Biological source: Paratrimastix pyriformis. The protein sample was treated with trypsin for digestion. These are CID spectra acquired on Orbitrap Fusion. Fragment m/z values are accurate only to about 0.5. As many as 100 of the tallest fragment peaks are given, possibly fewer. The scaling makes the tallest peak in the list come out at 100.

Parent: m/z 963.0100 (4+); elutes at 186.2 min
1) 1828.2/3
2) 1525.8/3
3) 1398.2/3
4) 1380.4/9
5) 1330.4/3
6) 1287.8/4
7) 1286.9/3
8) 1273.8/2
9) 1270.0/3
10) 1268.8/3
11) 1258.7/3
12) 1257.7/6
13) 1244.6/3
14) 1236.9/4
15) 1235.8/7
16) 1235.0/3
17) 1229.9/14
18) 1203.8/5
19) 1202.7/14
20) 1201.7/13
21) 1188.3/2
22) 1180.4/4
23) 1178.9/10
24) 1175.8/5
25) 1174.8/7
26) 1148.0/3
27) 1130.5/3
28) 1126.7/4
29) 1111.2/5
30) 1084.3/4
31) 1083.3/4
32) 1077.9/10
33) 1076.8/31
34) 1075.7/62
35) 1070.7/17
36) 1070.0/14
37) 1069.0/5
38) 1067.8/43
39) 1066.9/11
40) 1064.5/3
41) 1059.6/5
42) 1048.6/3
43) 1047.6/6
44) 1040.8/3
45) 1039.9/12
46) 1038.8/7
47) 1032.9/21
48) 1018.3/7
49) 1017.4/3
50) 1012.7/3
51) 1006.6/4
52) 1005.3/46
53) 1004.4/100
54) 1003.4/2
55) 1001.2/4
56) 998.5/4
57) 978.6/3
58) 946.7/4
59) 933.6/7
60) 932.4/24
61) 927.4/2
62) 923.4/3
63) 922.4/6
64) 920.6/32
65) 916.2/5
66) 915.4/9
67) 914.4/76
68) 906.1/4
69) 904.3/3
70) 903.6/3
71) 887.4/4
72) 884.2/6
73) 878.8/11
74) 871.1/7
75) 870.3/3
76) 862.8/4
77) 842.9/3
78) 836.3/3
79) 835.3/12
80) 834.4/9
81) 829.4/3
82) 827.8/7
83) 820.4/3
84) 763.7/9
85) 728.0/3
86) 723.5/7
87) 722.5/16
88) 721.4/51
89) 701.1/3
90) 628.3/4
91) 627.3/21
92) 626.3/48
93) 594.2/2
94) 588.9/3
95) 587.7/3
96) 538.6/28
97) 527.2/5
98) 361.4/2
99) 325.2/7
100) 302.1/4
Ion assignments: y4 (721.4) | y7 +GSL (978.6) | y8 +P (1075.7) | y8++ (538.6) | y9 +V (1174.8) | y10 +V (1273.8) | y15++ (835.3) | y19++ (1004.4) | y20++ +A (1039.9) | b2 +[Acetyl]-MQ (302.1) | b4 +PQ (527.2) | b5 +V (626.3) | b8 +PQF (998.5) | b10 +GA (1126.7) | b11 +M (1257.7) | y6-H2O (903.6) | y5 or b7-NH3 (834.4) | b5 isotope (627.3) | y4 isotope (722.5) | y8 isotope (1076.8) | y9 isotope (1175.8) | b11 isotope (1258.7)
Top candidate: [Acetyl]-MQPQVPQFGAMPQM[Oxidation]AAAPVAAPVAGAVVPGSLPTFK[TMT6plex]
How sure: leaning
Not ruled out: [Acetyl]-MQPQVPQFGAM[Oxidation]PQMAAAPVAAPVAGAVVPGSLPTFK[TMT6plex], doubtful
Measured neutral mass: 3848.011 Da